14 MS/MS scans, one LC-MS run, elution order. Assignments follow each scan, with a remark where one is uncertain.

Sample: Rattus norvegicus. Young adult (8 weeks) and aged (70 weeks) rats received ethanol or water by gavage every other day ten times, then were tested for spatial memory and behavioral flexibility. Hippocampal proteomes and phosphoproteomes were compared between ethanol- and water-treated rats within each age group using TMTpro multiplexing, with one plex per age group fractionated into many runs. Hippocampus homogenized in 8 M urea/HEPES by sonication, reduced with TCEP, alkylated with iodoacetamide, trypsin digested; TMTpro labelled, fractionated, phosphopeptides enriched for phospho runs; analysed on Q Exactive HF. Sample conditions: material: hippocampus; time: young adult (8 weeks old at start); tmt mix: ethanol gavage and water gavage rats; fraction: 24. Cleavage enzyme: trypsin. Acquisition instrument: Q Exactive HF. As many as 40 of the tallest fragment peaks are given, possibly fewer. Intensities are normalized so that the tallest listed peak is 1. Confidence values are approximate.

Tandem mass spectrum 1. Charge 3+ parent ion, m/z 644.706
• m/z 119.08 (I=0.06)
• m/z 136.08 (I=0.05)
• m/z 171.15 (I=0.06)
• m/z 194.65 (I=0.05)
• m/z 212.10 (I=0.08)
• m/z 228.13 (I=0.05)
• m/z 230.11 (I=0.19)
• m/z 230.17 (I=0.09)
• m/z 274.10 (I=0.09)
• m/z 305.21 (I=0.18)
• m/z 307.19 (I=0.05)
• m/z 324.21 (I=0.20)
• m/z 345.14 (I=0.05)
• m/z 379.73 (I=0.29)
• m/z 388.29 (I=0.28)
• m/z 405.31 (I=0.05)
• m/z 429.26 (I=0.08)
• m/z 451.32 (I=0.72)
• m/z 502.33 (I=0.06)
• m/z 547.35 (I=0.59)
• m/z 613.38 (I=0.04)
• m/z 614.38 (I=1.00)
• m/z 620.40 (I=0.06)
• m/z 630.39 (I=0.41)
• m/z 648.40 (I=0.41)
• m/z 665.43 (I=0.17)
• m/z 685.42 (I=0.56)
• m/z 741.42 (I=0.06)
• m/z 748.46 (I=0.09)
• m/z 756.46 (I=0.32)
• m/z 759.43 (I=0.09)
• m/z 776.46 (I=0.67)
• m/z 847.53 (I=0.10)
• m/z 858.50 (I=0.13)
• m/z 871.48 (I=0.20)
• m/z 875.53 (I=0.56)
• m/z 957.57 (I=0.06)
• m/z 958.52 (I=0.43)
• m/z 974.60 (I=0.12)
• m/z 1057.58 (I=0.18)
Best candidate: K(tmtpro)NTQVVSDAAYK(tmtpro) (confidence 90%) or (tmtpro)-KNTQVVSDAAYK(tmtpro) (confidence 5%)
Formula: C73[13C]14H144N18[15N]4O26; Intensity explained: 87%; Taxon: Rattus norvegicus
Peak annotations for the leading candidate: 451.32 [y1]; 614.38 [y2]; 685.42 [y3]; 756.46 [y4]; 871.48 [y5]; 958.52 [y6]; 1057.58 [y7]; 547.35 [b2]; 648.40 [b3]; 776.46 [b4]; 875.53 [b5]; 974.60 [b6]; 630.39 [b3-H2O]; 759.43 [b4-NH3]; 379.73 [b4-H2O++]; 858.50 [b5-NH3]; 429.26 [b5-H2O++]; 957.57 [b6-NH3]; 405.31 [a1]; 620.40 [a3]; 748.46 [a4]; 847.53 [a5]; 212.10 [internal TQ-H2O]; 228.13 [internal QV]; 230.11 [internal TQ]; 274.10 [internal SDA]; 345.14 [internal SDAA]; 136.08 [imm Y]; 305.21 [cleaved tag]

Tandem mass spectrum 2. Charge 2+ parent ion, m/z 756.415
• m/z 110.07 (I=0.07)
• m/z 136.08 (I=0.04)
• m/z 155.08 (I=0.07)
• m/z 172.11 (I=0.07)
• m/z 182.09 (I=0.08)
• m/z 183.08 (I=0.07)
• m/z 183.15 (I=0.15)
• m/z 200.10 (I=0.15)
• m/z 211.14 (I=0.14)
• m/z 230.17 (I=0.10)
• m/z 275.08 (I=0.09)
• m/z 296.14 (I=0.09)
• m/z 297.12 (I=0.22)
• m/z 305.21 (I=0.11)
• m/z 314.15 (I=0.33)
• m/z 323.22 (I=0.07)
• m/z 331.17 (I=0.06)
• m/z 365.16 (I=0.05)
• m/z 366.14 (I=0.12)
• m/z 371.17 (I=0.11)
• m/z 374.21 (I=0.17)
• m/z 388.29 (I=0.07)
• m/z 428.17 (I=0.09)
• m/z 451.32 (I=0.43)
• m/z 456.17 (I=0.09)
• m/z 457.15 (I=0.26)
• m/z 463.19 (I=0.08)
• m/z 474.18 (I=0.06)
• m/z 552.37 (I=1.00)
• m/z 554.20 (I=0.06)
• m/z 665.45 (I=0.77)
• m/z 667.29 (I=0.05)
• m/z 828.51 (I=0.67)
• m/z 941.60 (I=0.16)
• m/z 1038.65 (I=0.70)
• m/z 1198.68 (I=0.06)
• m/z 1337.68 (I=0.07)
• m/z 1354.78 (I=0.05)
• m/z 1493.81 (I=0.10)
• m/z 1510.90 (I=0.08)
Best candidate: QANC(cam)PLYITK(tmtpro) (confidence 99%)
Formula: C61[13C]7H111N15[15N]2O19S; Intensity explained: 85%; Taxon: Rattus norvegicus
Peak annotations: 451.32 [y1]; 552.37 [y2]; 665.45 [y3]; 828.51 [y4]; 941.60 [y5]; 1038.65 [y6]; 1198.68 [y7]; 200.10 [b2]; 314.15 [b3]; 474.18 [b4]; 182.09 [b2-H2O]; 183.08 [b2-NH3]; 296.14 [b3-H2O]; 297.12 [b3-NH3]; 456.17 [b4-H2O]; 457.15 [b4-NH3]; 554.20 [b5-NH3]; 667.29 [b6-NH3]; 172.11 [a2]; 183.15 [internal PL-CO]; 211.14 [internal PL]; 275.08 [internal NC(cam)]; 371.17 [internal C(cam)PL]; 374.21 [internal PLY]; 136.08 [imm Y]; 305.21 [cleaved tag]

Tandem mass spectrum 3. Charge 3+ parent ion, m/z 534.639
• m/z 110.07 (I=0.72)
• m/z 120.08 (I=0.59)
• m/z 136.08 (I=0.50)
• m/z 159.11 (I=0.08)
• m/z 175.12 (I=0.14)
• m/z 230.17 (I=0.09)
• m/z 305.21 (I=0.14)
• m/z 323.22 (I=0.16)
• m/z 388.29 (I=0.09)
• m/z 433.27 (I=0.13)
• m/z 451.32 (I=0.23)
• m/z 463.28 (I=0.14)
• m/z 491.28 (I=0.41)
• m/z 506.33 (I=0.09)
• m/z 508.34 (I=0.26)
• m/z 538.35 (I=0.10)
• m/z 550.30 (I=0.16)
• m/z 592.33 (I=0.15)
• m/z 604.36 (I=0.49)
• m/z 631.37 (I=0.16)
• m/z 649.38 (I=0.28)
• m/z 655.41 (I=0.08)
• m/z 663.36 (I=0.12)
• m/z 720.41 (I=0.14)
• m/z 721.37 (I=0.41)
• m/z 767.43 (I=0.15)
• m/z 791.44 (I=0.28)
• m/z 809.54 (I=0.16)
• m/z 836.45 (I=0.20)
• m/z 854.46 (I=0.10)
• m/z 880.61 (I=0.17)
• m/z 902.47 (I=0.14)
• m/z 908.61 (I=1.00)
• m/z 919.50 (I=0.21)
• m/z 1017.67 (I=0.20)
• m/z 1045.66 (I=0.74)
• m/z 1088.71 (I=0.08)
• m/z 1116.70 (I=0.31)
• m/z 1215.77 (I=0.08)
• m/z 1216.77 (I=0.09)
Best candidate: (tmtpro)-ADLYSVE(-h2o)SK(tmtpro) (confidence 85%) or another sequence or form (confidence 15%)
Formula: C60[13C]14H118N12[15N]4O22; Intensity explained: 30%; Taxon: Rattus norvegicus
Peak annotations: 451.32 [y1]; 538.35 [y2]; 649.38 [y3]; 491.28 [b2]; 604.36 [b3]; 767.43 [b4]; 854.46 [b5]; 631.37 [y3-H2O]; 836.45 [b5-H2O]; 463.28 [a2]; 136.08 [imm Y]; 305.21 [cleaved tag]

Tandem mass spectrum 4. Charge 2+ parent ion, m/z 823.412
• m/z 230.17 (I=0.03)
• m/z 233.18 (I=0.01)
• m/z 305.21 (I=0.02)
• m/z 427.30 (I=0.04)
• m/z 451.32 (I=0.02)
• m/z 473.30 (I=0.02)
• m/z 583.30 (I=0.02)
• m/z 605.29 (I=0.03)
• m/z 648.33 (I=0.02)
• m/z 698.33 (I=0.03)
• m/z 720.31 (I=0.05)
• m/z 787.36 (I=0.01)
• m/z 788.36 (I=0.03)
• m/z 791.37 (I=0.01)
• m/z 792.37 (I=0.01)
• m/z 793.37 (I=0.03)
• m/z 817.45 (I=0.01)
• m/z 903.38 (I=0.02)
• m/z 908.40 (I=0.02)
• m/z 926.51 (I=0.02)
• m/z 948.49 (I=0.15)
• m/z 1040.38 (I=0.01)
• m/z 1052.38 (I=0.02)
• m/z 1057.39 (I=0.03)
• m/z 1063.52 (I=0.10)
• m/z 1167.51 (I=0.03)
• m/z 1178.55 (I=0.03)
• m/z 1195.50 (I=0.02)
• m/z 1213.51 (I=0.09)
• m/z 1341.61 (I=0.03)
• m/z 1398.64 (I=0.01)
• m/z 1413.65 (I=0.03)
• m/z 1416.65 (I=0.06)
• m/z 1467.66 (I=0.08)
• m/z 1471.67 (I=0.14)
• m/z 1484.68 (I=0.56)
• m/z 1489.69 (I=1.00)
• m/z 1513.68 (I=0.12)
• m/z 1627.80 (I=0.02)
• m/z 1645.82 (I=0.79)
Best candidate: (tmtpro)-YDDMAAAMK(tmtpro) + a sodium ion in place of a proton (+21.982 Da) (site open) (confidence 40%) or another sequence or form (confidence 60%)
Peak annotations: 451.32 [y1]; 926.51 [y6]; 1063.52 [y7]; 1178.55 [y8]; 583.30 [b2]; 720.31 [b3]; 1195.50 [b8]; 1167.51 [a8]; 1645.82 [parent]; 305.21 [cleaved tag]

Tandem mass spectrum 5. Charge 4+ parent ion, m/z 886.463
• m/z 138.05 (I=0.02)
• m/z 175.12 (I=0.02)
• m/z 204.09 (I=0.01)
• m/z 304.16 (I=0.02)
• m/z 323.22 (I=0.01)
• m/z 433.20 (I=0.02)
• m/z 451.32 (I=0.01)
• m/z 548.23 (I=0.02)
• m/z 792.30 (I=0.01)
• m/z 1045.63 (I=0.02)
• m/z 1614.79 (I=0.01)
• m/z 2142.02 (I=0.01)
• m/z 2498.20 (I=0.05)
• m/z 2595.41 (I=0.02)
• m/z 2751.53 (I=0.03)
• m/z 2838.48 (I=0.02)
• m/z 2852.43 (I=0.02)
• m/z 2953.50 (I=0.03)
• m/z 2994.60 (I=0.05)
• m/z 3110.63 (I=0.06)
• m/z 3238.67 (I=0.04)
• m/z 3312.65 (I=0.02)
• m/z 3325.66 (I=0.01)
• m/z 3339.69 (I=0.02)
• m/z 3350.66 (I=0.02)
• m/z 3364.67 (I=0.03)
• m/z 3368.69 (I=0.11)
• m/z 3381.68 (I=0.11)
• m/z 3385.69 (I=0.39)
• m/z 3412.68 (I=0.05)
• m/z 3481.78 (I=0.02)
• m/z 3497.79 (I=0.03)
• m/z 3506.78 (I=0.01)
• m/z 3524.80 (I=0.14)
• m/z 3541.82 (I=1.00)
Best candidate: (tmtpro)-AVSEVVRPASTPPIMASAIK(tmtpro)DEDDEER + a sodium ion in place of a proton (+21.982 Da) (site open) (confidence 40%) or another sequence or form (confidence 60%)
Peak annotations: 175.12 [y1]; 304.16 [y2]; 433.20 [y3]; 548.23 [y4]; 792.30 [y6]; 2142.02 [y16]; 2498.20 [y20]; 2852.43 [y23]; 1045.63 [b7]; 2751.53 [b21]; 3110.63 [b24]; 3368.69 [b26]

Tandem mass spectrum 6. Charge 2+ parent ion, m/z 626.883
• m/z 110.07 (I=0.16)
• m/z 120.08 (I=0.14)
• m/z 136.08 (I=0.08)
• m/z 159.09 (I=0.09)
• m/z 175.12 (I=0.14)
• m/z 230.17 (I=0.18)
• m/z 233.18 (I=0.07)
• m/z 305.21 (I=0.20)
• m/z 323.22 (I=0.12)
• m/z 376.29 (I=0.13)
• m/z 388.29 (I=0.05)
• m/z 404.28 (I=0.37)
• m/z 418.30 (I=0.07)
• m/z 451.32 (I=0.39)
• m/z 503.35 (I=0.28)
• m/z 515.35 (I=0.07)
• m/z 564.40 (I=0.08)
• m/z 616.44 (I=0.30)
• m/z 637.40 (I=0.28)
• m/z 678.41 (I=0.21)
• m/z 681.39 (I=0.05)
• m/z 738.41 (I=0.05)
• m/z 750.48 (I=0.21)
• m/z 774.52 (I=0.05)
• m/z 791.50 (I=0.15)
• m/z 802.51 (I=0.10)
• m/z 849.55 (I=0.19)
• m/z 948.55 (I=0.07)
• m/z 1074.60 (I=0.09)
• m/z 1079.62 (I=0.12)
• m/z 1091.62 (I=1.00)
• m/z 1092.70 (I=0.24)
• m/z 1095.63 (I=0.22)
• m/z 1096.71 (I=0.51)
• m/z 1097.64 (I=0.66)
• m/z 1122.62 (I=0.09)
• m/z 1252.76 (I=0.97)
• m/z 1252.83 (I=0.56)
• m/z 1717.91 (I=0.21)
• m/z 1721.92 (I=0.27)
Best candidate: (tmtpro)-PLYILSSR (confidence 60%) or another sequence or form (confidence 40%)
Peak annotations: 175.12 [y1]; 738.41 [y6]; 515.35 [b2]; 678.41 [b3]; 791.50 [b4]; 1252.76 [parent]; 136.08 [imm Y]; 305.21 [cleaved tag]

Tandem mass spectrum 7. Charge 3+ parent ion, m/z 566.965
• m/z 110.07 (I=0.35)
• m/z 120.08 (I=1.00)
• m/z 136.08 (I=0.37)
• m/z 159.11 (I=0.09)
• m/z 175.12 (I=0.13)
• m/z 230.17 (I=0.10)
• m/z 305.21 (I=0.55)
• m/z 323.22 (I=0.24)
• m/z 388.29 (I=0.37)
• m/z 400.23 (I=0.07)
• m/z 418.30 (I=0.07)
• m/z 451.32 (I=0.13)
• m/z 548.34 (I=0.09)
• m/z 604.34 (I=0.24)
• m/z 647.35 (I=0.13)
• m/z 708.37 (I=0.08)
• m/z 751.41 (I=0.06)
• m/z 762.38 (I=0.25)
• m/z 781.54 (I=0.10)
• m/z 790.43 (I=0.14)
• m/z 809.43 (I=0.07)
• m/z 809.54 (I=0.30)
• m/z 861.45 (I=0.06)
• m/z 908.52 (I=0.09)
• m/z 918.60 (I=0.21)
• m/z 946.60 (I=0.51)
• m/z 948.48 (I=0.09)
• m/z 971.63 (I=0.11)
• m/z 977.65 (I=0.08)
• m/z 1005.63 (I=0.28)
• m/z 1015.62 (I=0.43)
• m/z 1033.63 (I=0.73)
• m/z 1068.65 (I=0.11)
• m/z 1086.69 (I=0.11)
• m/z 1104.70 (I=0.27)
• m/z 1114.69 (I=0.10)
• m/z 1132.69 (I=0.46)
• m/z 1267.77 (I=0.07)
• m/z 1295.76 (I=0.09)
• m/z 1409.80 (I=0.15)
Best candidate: (tmtpro)-ANGGFSVDMEVLR (confidence 95%)
Formula: C67[13C]7H120N18[15N]2O23S; Intensity explained: 28%; Taxon: Rattus norvegicus
Peak annotations: 175.12 [y1]; 647.35 [y5]; 762.38 [y6]; 861.45 [y7]; 948.48 [y8]; 604.34 [b4]; 751.41 [b5]; 120.08 [imm F]; 305.21 [cleaved tag]

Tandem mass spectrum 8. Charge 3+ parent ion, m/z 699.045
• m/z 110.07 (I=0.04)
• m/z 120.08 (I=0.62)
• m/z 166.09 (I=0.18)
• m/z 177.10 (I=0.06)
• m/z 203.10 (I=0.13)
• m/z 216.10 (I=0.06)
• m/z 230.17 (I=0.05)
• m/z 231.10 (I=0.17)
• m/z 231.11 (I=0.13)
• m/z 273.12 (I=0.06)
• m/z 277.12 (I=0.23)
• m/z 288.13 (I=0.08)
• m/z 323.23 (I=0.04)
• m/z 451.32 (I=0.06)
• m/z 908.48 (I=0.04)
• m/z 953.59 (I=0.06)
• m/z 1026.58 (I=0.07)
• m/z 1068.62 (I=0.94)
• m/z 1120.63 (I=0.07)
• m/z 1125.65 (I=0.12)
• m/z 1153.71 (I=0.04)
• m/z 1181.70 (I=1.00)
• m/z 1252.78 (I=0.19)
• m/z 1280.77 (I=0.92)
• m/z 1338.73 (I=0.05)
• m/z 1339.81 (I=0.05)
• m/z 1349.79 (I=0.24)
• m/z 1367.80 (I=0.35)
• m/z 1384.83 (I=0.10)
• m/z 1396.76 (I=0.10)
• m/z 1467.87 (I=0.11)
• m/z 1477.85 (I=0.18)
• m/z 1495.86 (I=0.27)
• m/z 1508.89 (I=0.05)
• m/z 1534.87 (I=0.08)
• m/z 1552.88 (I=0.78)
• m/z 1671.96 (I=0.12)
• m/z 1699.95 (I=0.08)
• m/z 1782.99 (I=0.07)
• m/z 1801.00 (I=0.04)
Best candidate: (tmtpro)-SK(tmtpro)EDLVSQGFTEF (confidence 99%)
Formula: C82[13C]14H149N17[15N]4O30; Intensity explained: 87%
Peak annotations: 166.09 [y1]; 953.59 [b3]; 1068.62 [b4]; 1181.70 [b5]; 1280.77 [b6]; 1367.80 [b7]; 1495.86 [b8]; 1552.88 [b9]; 1699.95 [b10]; 1801.00 [b11]; 277.12 [y2-H2O]; 1349.79 [b7-H2O]; 1477.85 [b8-H2O]; 1534.87 [b9-H2O]; 1782.99 [b11-H2O]; 1153.71 [a5]; 1252.78 [a6]; 1339.81 [a7]; 1467.87 [a8]; 1671.96 [a10]; 203.10 [internal TE-CO]; 216.10 [internal SQ]; 231.10 [internal TE]; 273.12 [internal SQG]; 120.08 [imm F]

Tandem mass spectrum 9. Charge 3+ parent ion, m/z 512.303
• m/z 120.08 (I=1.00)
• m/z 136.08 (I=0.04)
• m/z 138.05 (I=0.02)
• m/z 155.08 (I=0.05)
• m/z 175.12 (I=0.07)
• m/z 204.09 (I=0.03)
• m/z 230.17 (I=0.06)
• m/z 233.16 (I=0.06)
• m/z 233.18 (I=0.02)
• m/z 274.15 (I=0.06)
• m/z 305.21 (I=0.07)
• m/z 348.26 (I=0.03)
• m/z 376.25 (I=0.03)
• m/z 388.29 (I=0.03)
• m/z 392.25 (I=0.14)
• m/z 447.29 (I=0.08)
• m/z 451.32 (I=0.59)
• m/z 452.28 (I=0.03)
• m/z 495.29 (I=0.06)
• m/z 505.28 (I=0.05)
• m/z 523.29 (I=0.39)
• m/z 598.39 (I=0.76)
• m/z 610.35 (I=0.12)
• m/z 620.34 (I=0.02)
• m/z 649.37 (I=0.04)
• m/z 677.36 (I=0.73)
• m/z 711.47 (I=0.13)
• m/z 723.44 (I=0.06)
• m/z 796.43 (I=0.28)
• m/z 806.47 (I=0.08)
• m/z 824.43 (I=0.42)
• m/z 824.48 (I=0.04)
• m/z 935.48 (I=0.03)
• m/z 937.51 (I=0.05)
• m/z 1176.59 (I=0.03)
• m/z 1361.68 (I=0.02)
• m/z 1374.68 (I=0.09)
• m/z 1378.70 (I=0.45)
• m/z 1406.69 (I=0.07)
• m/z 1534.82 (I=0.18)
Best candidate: (tmtpro)-SMPGFLFK(tmtpro) (confidence 99%)
Formula: C61[13C]14H117N11[15N]4O16S; Intensity explained: 73%; Taxon: Rattus norvegicus
Peak annotations: 451.32 [y1]; 598.39 [y2]; 711.47 [y3]; 392.25 [b1]; 523.29 [b2]; 620.34 [b3]; 677.36 [b4]; 824.43 [b5]; 937.51 [b6]; 505.28 [b2-H2O]; 495.29 [a2]; 649.37 [a4]; 796.43 [a5]; 155.08 [internal PG]; 120.08 [imm F]; 305.21 [cleaved tag]

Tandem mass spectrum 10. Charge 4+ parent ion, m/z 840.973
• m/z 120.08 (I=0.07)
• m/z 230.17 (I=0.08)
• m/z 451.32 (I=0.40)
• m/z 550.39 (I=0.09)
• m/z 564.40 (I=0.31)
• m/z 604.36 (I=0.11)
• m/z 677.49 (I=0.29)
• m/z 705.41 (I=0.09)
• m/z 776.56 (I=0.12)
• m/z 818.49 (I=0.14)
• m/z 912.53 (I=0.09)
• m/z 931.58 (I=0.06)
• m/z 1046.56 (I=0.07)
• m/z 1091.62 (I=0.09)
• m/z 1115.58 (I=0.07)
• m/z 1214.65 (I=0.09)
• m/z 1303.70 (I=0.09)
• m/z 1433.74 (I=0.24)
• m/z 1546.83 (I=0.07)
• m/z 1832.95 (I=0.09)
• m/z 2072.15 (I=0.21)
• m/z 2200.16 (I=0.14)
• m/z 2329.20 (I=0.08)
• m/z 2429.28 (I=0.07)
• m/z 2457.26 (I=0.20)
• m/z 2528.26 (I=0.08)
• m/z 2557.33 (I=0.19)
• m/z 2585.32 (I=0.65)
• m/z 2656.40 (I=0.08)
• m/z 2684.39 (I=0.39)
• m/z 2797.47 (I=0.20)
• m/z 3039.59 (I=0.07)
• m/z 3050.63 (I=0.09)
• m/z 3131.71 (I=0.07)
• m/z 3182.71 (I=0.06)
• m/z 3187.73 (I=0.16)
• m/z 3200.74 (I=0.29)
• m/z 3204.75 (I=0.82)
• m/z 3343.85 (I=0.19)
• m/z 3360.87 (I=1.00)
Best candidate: (tmtpro)-ALDTLLEQTPK(tmtpro)EDDEQQVIIK(tmtpro) plus a sodium ion in place of a proton (+21.982 Da), site not determined (confidence 90%)
Taxon: Rattus norvegicus
Peak annotations: 451.32 [y1]; 564.40 [y2]; 677.49 [y3]; 776.56 [y4]; 2072.15 [y12]; 604.36 [b3]; 705.41 [b4]; 818.49 [b5]; 931.58 [b6]; 2200.16 [b14]; 2329.20 [b15]; 2457.26 [b16]; 2585.32 [b17]; 2684.39 [b18]; 2797.47 [b19]; 2429.28 [a16]; 2557.33 [a17]; 2656.40 [a18]; 3360.87 [parent]

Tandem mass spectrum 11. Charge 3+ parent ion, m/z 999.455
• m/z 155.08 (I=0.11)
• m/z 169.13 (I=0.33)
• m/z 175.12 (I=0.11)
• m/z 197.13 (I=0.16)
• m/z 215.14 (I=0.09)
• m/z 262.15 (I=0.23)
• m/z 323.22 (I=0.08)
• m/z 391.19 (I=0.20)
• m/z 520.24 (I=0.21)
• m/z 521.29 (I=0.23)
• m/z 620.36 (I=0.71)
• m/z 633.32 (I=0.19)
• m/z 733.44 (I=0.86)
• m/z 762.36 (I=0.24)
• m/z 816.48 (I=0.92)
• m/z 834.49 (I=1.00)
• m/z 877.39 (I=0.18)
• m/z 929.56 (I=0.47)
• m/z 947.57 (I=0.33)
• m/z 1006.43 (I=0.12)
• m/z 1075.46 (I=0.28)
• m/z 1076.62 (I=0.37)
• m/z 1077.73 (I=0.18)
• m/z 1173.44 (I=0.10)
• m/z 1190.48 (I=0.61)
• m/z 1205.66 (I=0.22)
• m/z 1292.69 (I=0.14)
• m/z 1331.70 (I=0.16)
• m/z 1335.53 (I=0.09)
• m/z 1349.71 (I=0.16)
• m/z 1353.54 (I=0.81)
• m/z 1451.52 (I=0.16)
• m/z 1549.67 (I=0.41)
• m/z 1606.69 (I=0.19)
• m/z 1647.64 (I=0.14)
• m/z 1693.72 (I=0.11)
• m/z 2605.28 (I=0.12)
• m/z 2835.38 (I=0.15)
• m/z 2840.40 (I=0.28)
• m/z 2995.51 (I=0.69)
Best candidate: (tmtpro)-SEVITIEESGPVYDS(ph)EDELEESR (confidence 99%)
Formula: C117[13C]7H196N27[15N]2O54P; Intensity explained: 87%; Taxon: Rattus norvegicus
Peak annotations: 175.12 [y1]; 262.15 [y2]; 391.19 [y3]; 520.24 [y4]; 633.32 [y5]; 762.36 [y6]; 877.39 [y7]; 1006.43 [y8]; 1173.44 [y9]; 1451.52 [y11]; 1647.64 [y13]; 521.29 [b2]; 620.36 [b3]; 733.44 [b4]; 834.49 [b5]; 947.57 [b6]; 1076.62 [b7]; 1205.66 [b8]; 1292.69 [b9]; 1349.71 [b10]; 1075.46 [y9-H3PO4]; 1190.48 [y10-H3PO4]; 1353.54 [y11-H3PO4]; 1549.67 [y13-H3PO4]; 1606.69 [y14-H3PO4]; 1693.72 [y15-H3PO4]; 816.48 [b5-H2O]; 929.56 [b6-H2O]; 1331.70 [b10-H2O]; 155.08 [internal GP]; 169.13 [internal PV-CO]; 197.13 [internal PV]; 215.14 [internal IT]

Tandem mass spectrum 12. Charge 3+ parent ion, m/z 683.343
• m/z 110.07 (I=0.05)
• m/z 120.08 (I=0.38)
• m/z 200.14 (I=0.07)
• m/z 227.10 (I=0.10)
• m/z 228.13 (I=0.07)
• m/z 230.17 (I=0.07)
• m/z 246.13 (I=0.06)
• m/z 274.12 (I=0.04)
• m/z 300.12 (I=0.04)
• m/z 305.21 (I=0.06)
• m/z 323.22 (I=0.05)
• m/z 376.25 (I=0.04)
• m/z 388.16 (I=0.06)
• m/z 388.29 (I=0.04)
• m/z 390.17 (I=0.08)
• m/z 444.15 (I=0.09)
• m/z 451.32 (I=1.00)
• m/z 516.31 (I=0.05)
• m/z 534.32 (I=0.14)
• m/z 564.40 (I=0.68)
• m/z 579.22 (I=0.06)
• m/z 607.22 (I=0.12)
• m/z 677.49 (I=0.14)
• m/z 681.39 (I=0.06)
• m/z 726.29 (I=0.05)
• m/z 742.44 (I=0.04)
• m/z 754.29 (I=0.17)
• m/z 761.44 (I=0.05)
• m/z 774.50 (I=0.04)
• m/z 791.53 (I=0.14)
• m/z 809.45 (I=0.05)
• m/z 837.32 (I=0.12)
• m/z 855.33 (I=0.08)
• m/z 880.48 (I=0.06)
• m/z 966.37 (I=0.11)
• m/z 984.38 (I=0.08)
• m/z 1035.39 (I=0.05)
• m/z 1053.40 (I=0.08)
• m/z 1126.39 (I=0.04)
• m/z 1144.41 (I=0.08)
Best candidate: C(cam)GPEYFTEC(cam)LNLIK(tmtpro) (confidence 99%)
Formula: C85[13C]7H143N19[15N]2O27S2; Intensity explained: 81%
Peak annotations: 451.32 [y1]; 564.40 [y2]; 677.49 [y3]; 791.53 [y4]; 444.15 [b4]; 607.22 [b5]; 754.29 [b6]; 855.33 [b7]; 984.38 [b8]; 1144.41 [b9]; 774.50 [y4-NH3]; 837.32 [b7-H2O]; 966.37 [b8-H2O]; 1126.39 [b9-H2O]; 579.22 [a5]; 726.29 [a6]; 200.14 [internal LN-CO]; 227.10 [internal PE]; 228.13 [internal LN]; 246.13 [internal C(cam)L-CO]; 274.12 [internal C(cam)L]; 388.16 [internal C(cam)LN]; 390.17 [internal PEY]; 120.08 [imm F]; 305.21 [cleaved tag]

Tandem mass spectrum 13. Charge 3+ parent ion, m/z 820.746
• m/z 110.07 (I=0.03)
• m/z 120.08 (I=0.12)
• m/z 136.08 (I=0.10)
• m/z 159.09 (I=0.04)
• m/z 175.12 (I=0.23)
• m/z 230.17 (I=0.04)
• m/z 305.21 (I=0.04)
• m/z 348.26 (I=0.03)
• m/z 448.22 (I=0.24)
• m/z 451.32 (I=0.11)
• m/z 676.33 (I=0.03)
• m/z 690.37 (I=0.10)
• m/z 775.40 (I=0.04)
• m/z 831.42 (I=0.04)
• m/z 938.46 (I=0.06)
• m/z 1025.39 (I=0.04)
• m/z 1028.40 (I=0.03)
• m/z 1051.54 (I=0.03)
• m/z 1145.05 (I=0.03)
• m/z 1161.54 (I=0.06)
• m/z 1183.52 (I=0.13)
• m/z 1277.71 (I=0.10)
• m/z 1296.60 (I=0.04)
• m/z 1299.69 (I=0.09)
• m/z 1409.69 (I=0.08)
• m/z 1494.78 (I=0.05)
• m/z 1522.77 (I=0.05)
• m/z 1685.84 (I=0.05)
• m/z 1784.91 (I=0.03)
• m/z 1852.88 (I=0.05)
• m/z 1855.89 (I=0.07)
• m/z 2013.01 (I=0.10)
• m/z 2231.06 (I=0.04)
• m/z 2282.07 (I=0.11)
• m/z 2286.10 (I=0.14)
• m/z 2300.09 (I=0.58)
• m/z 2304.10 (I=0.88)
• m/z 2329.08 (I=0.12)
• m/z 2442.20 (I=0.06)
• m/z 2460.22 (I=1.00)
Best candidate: (tmtpro)-SYFENTDILIYVIDSADR with a sodium ion in place of a proton (+21.982 Da) (unlocalised) (confidence 90%)
Taxon: Rattus norvegicus
Peak annotations: 175.12 [y1]; 448.22 [y4]; 676.33 [y6]; 775.40 [y7]; 938.46 [y8]; 1051.54 [y9]; 1277.71 [y11]; 831.42 [b4]; 1183.52 [b7]; 1296.60 [b8]; 1409.69 [b9]; 1522.77 [b10]; 1685.84 [b11]; 1784.91 [b12]; 2013.01 [b14]; 2286.10 [b17]; 1494.78 [a10]; 2460.22 [parent]; 120.08 [imm F]; 136.08 [imm Y]; 305.21 [cleaved tag]

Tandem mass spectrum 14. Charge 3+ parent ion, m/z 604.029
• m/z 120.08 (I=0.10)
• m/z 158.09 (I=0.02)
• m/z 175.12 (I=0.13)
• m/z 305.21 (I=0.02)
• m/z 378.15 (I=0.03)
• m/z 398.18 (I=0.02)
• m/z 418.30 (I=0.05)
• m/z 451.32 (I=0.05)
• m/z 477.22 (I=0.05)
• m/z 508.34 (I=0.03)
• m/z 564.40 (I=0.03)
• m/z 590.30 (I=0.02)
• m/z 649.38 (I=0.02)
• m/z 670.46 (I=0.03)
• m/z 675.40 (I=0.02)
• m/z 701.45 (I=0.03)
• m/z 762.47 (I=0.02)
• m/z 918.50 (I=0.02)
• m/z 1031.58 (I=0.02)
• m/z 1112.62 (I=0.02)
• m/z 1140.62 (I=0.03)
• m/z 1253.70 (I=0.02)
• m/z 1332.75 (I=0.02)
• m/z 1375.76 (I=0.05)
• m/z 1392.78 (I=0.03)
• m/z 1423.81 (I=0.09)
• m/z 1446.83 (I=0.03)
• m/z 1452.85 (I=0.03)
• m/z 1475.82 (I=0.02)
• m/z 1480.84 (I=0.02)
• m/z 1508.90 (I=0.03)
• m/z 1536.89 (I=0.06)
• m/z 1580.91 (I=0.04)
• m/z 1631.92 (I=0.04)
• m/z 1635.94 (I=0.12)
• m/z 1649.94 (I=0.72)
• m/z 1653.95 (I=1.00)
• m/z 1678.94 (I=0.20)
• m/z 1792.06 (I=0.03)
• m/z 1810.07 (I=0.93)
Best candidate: (tmtpro)-ISGSILNELIGLVR plus a sodium ion in place of a proton (+21.982 Da), site not determined (confidence 90%)
Taxon: Rattus norvegicus
Peak annotations: 175.12 [y1]; 670.46 [y6]; 1392.78 [y13]; 418.30 [b1]; 649.38 [b4]; 762.47 [b5]; 1140.62 [b8]; 1253.70 [b9]; 1423.81 [b11]; 1536.89 [b12]; 158.09 [y1-NH3]; 918.50 [y8-NH3]; 1031.58 [y9-NH3]; 1375.76 [y13-NH3]; 1112.62 [a8]; 1508.90 [a12]; 1810.07 [parent]; 305.21 [cleaved tag]